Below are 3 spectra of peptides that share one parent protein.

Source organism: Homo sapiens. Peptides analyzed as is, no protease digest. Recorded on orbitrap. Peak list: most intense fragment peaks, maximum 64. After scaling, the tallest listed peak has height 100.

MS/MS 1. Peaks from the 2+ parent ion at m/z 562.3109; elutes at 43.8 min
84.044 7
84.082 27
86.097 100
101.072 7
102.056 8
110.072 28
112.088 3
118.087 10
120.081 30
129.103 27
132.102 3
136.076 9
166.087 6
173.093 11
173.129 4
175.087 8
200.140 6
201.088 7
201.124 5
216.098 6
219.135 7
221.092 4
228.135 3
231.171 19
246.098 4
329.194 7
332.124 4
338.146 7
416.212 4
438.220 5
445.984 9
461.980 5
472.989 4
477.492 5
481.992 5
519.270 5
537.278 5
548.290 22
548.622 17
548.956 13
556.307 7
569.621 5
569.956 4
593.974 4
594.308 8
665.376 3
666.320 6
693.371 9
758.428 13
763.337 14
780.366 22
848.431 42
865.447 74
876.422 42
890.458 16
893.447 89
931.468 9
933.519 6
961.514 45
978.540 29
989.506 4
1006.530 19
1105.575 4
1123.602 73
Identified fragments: 118.087 = y1 +V, 231.171 = y2 +L, 201.088 = b2 +AE, 338.146 = b3 +H, 537.278 = b5 +KA, 666.320 = b6 +E, 780.366 = b7 +N, 893.447 = b8 +L, 1006.530 = b9 +L, 519.270 = b5-H2O, 763.337 = b7-NH3, 876.422 = b8-NH3, 438.220 = b8-H2O++, 989.506 = b9-NH3, 173.093 = a2, 865.447 = a8, 978.540 = a9, 84.044 = E-H2O immonium, 84.082 = K-NH3 immonium, 86.097 = L/I immonium, 102.056 = E immonium, 110.072 = H immonium
First choice: AEHKAENLLV
How sure: near certain

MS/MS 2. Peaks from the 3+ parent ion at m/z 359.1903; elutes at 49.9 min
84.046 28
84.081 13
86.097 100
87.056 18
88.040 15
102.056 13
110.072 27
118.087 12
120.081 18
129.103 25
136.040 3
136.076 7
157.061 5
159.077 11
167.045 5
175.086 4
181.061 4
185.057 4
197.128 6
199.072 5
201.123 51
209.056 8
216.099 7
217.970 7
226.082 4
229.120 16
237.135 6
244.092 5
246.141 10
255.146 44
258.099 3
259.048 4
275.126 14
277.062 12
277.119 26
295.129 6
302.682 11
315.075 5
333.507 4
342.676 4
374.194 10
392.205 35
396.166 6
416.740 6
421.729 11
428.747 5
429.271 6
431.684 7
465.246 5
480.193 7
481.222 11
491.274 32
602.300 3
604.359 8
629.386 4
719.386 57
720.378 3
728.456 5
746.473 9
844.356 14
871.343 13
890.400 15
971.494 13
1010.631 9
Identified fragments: 118.087 = y1 +V, 255.146 = y2 +H, 392.205 = y3 +H, 491.274 = y4 +V, 246.141 = y4++, 604.359 = y5 +I, 302.682 = y5++, 719.386 = y6 +D, 416.740 = y7++ +I, 244.092 = b2 +NE, 237.135 = y2-H2O, 374.194 = y3-H2O, 226.082 = b2-H2O, 87.056 = a1, 216.099 = a2, 201.123 = internal ID-CO, 229.120 = internal ID, 275.126 = internal HH, 465.246 = internal DIVH, 84.046 = E-H2O immonium, 86.097 = L/I immonium, 88.040 = D immonium, 102.056 = E immonium, 110.072 = H immonium
First choice: NEIDIVHHV
How sure: near certain

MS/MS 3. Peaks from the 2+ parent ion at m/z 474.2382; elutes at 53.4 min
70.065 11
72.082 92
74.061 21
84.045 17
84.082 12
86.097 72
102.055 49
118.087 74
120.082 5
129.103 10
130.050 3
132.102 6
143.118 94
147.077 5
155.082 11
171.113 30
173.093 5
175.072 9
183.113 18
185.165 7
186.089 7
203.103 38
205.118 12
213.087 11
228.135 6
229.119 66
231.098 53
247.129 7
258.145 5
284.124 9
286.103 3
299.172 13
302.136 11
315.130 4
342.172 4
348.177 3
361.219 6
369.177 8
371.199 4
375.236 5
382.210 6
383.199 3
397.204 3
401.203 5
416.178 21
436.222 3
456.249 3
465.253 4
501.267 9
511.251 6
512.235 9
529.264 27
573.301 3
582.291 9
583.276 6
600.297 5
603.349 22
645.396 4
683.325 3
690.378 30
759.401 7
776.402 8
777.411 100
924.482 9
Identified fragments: 118.087 = y1 +V, 247.129 = y2 +E, 348.177 = y3 +T, 231.098 = b2 +TE, 302.136 = b3 +A, 416.178 = b4 +N, 529.264 = b5 +I, 600.297 = b6 +A, 229.119 = y2-H2O, 401.203 = y4-H2O, 213.087 = b2-H2O, 284.124 = b3-H2O, 511.251 = b5-H2O, 512.235 = b5-NH3, 582.291 = b6-H2O, 583.276 = b6-NH3, 74.061 = a1, 203.103 = a2, 501.267 = a5, 155.082 = internal AT-H2O, 173.093 = internal AT, 186.089 = internal AN, 228.135 = internal NI, 299.172 = internal ANI, 315.130 = internal EAN, 72.082 = V immonium, 84.045 = E-H2O immonium, 86.097 = L/I immonium, 102.055 = E immonium
First choice: TEANIATEV
How sure: near certain

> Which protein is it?
Dedicator of cytokinesis protein 10 (DOCK10, Q96BY6).